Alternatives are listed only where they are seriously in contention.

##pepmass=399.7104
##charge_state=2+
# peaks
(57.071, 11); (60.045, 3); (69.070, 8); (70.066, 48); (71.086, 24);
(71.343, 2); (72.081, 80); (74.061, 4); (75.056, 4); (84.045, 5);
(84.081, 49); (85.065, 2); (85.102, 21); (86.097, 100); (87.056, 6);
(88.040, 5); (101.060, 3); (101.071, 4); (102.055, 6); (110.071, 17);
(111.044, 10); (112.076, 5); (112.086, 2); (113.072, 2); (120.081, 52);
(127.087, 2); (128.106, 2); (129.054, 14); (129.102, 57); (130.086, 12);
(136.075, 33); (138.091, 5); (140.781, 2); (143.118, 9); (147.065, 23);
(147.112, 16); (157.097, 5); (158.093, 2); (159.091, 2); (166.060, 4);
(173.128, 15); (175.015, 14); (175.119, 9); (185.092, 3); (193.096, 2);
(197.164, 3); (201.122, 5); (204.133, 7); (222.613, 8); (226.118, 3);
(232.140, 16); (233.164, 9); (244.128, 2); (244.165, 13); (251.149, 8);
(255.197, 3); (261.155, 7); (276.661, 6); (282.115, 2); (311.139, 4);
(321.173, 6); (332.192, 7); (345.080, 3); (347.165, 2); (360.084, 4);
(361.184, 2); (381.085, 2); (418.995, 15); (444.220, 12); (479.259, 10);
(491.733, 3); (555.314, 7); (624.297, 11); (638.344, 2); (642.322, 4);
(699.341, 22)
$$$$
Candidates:
#1 VGYFANK (confidence 99%)
Precursor mass error: -1.2 ppm; Bonds covered: 6 of 6; Protein: Zinc-dependent metalloprotease (Fjoh_3800, A5FDB0); Position in protein: 248-254; Taxon: Flavobacterium johnsoniae; Neutral mass: 797.406 Da; Stretches of unproven order: none
Labelled peaks: imm V 72.081; imm K-NH3 84.081; imm N 87.056; imm F 120.081; a2 129.102; y1-NH3 130.086; imm Y 136.075; y1 147.112; b2 157.097; y2-NH3 244.128; y2 261.155; y3 332.192; y4 479.259; y5 642.322; y6 699.341

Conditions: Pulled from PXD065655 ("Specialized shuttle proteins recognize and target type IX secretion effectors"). Organism(s): Flavobacterium johnsoniae. Sample conditions: strain: CJ1827 (streptomycin-resistant derivative of ATCC 17061); material: cell lysate; medium: Casitone Yeast Extract (CYE); extract: anti-GFP co-immunoprecipitation after DSSO cross-linking. Protease used: trypsin. Acquisition instrument: Q Exactive Plus. Fragment m/z values are singly charged equivalents where a charge could be assigned, and as recorded otherwise.